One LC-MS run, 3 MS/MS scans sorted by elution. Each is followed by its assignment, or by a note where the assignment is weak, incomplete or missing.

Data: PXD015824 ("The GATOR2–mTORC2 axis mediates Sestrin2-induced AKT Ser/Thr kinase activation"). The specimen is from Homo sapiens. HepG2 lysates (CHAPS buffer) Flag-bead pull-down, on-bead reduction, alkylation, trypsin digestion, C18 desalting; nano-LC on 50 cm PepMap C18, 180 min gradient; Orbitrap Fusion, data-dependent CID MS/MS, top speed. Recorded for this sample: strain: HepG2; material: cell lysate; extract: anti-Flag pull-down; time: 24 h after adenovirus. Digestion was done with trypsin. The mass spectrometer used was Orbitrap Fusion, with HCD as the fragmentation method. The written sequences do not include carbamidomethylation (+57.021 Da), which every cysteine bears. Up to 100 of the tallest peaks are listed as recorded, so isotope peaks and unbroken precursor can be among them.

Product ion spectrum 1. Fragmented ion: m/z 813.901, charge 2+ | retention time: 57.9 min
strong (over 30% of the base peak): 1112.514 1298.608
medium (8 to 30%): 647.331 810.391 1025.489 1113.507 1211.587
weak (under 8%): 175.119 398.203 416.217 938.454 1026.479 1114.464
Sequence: LSQSVSSQYNMAGVR
Certainty: very high
Calculated mass: 1625.7832 Da | Neutral mass: 1625.787 Da
Fragment annotation: 175.119 y1 | 398.203 b4-H2O | 416.217 b4 | 647.331 y6 | 810.391 y7 | 938.454 y8 | 1025.489 y9 | 1112.514 y10 | 1211.587 y11 | 1298.608 y12

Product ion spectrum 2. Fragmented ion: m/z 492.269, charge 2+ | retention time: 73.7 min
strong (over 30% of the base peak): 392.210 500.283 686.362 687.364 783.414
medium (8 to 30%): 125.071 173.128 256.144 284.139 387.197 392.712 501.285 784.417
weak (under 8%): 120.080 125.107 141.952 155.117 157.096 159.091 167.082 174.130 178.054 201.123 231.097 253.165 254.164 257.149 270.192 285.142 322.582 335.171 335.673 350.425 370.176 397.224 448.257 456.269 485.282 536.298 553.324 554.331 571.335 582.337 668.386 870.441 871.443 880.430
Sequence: LSPWIRPD
Certainty: very high
Calculated mass: 982.5236 Da | Neutral mass: 982.523 Da
Fragment annotation: 159.091 immonium W | 173.128 a2 | 174.130 a2 isotope | 201.123 b2 | 231.097 y2 | 256.144 int. PW-CO | 257.149 int. PW-CO isotope | 270.192 int. IR | 284.139 int. PW | 285.142 int. PW isotope | 335.171 y5-NH3²⁺ | 387.197 y3 | 392.210 y6²⁺ | 392.712 y6²⁺ isotope | 397.224 int. PWI | 456.269 int. WIR | 500.283 y4 | 501.285 y4 isotope | 553.324 int. PWIR | 554.331 int. PWIR isotope | 686.362 y5 | 687.364 y5 isotope | 783.414 y6 | 784.417 y6 isotope | 870.441 y7 | 871.443 y7 isotope

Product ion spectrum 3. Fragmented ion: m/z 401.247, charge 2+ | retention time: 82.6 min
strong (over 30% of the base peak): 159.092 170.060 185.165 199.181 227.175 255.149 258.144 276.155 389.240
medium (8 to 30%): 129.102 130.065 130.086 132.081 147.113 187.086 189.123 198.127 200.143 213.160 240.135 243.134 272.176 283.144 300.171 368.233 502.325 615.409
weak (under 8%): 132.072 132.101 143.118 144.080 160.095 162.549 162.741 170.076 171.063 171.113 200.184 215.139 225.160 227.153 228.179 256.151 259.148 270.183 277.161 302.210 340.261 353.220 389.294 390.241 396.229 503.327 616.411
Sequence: WILSIGL
Certainty: very low
Also possible: WLISIGI - very low; WLISIGL - very low
Leucine and isoleucine cannot be told apart here.
Neutral mass: 800.479 Da
Fragment annotation (best match): 132.101 y1 | 159.092 immonium W | 160.095 immonium W isotope | 171.113 y2-H2O | 189.123 y2 | 240.135 int. SIG-H2O | 258.144 int. SIG | 259.148 int. SIG isotope | 272.176 a2 | 300.171 b2 | 302.210 y3 | 389.240 y4 | 390.241 y4 isotope | 502.325 y5 | 503.327 y5 isotope | 615.409 y6 | 616.411 y6 isotope